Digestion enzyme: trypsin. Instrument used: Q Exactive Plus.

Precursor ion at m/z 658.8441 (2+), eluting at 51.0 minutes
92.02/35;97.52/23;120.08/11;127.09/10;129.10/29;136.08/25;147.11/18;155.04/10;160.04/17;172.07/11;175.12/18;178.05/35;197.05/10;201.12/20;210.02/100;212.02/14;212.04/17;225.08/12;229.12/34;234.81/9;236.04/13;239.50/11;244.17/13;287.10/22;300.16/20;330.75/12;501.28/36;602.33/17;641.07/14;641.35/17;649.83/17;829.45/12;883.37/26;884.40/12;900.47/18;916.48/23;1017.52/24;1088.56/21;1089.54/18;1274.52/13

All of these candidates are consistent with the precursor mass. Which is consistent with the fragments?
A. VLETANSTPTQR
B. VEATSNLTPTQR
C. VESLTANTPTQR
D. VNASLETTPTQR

B, peptide VEATSNLTPTQR. b and y ions that find a matching peak: 3 for A, 9 for B, 5 for C and 3 for D.

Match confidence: 99%
Fragment ions: 175.12 is y1; 501.28 is y4; 602.33 is y5; 829.45 is y7; 916.48 is y8; 1017.52 is y9; 1088.56 is y10; 229.12 is b2; 300.16 is b3; 201.12 is a2; 649.83 is prec-H2O++